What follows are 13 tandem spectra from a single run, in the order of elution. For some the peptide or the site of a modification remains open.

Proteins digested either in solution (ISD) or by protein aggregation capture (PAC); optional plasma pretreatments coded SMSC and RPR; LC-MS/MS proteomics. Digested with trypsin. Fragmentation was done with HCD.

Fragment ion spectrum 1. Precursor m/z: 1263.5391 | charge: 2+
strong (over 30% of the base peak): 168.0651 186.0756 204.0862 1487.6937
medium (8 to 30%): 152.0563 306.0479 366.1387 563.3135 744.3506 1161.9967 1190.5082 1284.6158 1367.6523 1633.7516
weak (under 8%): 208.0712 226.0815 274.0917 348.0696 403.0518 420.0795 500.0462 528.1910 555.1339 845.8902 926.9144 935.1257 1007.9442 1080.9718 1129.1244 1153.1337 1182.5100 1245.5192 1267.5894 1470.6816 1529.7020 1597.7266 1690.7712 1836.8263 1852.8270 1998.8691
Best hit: unknown

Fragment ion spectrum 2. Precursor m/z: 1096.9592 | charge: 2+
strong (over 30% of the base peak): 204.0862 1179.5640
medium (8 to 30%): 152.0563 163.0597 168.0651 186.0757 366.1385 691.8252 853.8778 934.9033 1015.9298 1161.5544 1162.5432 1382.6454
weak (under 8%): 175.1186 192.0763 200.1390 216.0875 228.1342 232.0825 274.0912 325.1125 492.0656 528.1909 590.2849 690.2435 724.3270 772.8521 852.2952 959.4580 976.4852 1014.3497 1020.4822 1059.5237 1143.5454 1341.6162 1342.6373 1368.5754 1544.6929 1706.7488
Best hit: QVVEN[Glycan:HexNAc2Hex5]MTR 0.90
Matched intensity: 70%
Peak annotations: oxonium HexNAc-2H2O at 168.0651, y1 at 175.1186, oxonium HexNAc-H2O at 186.0757, a2 at 200.1390, oxonium HexNAc at 204.0862, b2 at 228.1342, oxonium HexHexNAc at 366.1385, oxonium Hex2HexNAc at 528.1909, Y1++ at 590.2849, Y2++ at 691.8252, Y3++ at 772.8521, Y4++ at 853.8778, Y5++ at 934.9033, Y0 at 976.4852, Y1 at 1179.5640, Y2 at 1382.6454, Y3 at 1544.6929, Y4 at 1706.7488

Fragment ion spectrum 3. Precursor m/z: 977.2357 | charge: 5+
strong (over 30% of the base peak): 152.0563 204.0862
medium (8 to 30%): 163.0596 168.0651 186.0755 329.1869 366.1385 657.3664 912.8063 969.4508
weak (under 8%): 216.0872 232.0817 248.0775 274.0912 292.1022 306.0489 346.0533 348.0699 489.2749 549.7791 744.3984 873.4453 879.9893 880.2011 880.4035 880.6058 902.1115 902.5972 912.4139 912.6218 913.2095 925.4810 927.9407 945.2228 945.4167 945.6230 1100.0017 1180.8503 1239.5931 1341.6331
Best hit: no peptide assigned

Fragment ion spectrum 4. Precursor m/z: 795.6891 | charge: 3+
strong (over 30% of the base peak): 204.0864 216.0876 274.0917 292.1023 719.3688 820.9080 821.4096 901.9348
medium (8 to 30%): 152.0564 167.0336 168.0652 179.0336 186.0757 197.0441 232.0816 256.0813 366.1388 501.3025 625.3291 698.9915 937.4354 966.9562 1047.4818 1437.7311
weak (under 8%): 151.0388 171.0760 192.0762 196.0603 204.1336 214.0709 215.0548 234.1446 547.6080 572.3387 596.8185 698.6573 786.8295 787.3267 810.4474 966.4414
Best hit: STGPEGVTHAPSLGK and O-linked sugar of composition HexNAc1Hex1NeuAc2 (+947.323 Da), position not fixed by the fragments 0.90
Peak annotations: oxonium HexNAc-2H2O at 168.0652, b2-H2O at 171.0760, oxonium HexNAc-H2O at 186.0757, oxonium HexNAc at 204.0864, y2 at 204.1336, oxonium NeuAc-H2O at 274.0917, oxonium NeuAc at 292.1023, oxonium HexHexNAc at 366.1388, y5 at 501.3025, Y1+++ at 547.6080, y6 at 572.3387, y12++ at 596.8185, y13++ at 625.3291, Y0++ at 719.3688, y8 at 810.4474, Y1++ at 820.9080, Y1++ M+1 at 821.4096, b10 at 937.4354, Y0 at 1437.7311

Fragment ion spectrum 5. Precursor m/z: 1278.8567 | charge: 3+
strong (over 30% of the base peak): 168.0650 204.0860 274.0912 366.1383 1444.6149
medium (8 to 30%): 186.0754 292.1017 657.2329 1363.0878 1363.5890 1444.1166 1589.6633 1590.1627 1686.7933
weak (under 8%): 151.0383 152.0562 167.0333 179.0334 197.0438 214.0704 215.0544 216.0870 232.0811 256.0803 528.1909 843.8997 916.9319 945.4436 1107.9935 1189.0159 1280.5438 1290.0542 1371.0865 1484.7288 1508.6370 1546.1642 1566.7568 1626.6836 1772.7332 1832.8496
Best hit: unassigned

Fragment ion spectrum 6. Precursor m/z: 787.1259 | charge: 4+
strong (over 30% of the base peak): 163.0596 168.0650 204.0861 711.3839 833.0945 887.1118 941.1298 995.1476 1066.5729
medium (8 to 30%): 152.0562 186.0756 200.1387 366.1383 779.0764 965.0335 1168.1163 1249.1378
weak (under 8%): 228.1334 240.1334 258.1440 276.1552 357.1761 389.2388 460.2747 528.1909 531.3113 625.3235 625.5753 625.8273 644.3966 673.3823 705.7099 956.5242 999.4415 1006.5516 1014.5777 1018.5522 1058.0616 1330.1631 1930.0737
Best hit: NLEKN[Glycan:HexNAc2Hex5]STKQEILAALEK 0.90
Matched intensity: 80%
Peak annotations: oxonium HexNAc-2H2O at 168.0650, oxonium HexNAc-H2O at 186.0756, a2 at 200.1387, oxonium HexNAc at 204.0861, b2 at 228.1334, y2-H2O at 258.1440, y2 at 276.1552, b3 at 357.1761, oxonium HexHexNAc at 366.1383, y3 at 389.2388, y4 at 460.2747, oxonium Hex2HexNAc at 528.1909, y5 at 531.3113, y6 at 644.3966, Y1+++ at 711.3839, Y2+++ at 779.0764, Y3+++ at 833.0945, Y4+++ at 887.1118, Y5+++ at 941.1298, Y0++ at 965.0335, y9 at 1014.5777, Y1++ at 1066.5729, Y2++ at 1168.1163, Y3++ at 1249.1378, Y4++ at 1330.1631

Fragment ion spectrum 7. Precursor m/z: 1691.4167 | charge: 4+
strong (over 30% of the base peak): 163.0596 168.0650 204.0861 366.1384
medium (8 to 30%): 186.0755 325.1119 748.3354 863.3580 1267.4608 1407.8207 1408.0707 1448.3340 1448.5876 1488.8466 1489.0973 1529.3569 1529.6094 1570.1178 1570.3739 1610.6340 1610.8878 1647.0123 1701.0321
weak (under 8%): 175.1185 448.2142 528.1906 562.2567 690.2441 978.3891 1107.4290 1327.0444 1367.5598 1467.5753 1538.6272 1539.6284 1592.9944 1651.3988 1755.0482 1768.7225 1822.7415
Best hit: none found

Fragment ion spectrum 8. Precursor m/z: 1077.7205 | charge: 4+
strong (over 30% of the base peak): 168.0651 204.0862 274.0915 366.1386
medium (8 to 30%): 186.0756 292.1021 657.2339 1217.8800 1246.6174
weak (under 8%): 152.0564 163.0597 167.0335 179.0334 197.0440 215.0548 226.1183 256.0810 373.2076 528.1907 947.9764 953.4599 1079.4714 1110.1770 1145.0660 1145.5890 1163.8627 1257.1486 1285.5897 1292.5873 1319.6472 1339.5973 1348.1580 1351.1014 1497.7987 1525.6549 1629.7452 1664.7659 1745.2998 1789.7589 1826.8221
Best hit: unassigned

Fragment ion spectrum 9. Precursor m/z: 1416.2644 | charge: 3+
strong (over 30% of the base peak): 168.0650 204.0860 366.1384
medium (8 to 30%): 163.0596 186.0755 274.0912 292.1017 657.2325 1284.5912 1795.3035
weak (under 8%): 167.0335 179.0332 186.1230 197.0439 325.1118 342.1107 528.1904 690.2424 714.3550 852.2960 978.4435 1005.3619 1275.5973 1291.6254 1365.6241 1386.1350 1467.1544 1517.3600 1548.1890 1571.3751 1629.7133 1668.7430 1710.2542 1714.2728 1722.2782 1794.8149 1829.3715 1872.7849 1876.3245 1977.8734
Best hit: unknown

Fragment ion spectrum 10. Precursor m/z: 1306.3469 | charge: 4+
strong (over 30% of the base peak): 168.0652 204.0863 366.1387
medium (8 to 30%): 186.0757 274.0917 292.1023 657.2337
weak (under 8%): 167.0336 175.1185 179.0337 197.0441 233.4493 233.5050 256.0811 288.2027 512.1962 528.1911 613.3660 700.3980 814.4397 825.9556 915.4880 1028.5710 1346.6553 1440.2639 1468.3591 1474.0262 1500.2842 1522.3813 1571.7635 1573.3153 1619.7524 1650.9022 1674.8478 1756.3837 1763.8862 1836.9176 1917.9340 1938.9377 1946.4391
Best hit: RSN[Glycan:HexNAc5Hex6Fuc1NeuAc1]YTPITNVPPEVTVLTNSPVELR isolated at M+1 0.90
Matched intensity: 90%
Peak annotations: oxonium HexNAc-2H2O at 168.0652, y1 at 175.1185, oxonium HexNAc-H2O at 186.0757, oxonium HexNAc at 204.0863, oxonium NeuAc-H2O at 274.0917, y2 at 288.2027, oxonium NeuAc at 292.1023, oxonium HexHexNAc at 366.1387, oxonium HexHexNAcFuc at 512.1962, oxonium Hex2HexNAc at 528.1911, y5 at 613.3660, oxonium HexHexNAcNeuAc at 657.2337, y6 at 700.3980, y7 at 814.4397, y15++ at 825.9556, y8 at 915.4880, y9 at 1028.5710, Y1++ at 1500.2842, Y1+Fuc++ at 1573.3153, y15 at 1650.9022, Y2+Fuc++ at 1674.8478, Y4++ at 1763.8862

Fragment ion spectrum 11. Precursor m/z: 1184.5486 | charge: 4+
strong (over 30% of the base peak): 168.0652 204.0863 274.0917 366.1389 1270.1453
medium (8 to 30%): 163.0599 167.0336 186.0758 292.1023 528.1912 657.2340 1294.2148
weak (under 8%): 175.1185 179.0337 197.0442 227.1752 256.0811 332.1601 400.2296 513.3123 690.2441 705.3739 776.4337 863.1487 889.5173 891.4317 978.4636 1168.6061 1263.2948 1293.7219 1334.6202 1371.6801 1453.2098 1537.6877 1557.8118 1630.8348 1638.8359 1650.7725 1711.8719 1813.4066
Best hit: not identified

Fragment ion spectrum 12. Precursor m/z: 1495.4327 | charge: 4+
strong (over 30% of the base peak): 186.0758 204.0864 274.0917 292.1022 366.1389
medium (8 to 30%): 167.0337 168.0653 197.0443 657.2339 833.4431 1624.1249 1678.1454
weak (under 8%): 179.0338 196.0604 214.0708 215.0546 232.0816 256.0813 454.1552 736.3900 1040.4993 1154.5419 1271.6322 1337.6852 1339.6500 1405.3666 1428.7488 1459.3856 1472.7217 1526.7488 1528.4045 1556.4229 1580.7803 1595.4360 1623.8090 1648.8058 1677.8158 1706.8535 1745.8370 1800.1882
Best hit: unassigned

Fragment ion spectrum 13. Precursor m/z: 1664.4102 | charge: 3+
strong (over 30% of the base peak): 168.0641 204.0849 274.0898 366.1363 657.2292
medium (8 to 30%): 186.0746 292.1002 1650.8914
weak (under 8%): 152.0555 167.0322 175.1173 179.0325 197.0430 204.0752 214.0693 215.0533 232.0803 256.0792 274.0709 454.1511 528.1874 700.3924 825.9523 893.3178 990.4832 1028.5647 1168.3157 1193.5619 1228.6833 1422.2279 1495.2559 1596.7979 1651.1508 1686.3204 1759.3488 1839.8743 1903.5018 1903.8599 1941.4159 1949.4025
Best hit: SN[Glycan:HexNAc4Hex5Fuc1NeuAc2]YTPITNVPPEVTVLTNSPVELR 0.90
Matched intensity: 87%
Peak annotations: oxonium HexNAc-2H2O at 168.0641, y1 at 175.1173, oxonium HexNAc-H2O at 186.0746, oxonium HexNAc at 204.0849, oxonium NeuAc-H2O at 274.0898, oxonium NeuAc at 292.1002, oxonium HexHexNAc at 366.1363, oxonium Hex2HexNAc at 528.1874, oxonium HexHexNAcNeuAc at 657.2292, y6 at 700.3924, y15++ at 825.9523, b9 at 990.4832, y9 at 1028.5647, y11 at 1228.6833, Y1++ at 1422.2279, Y1+Fuc++ at 1495.2559, Y2+Fuc++ at 1596.7979, y15 at 1650.8914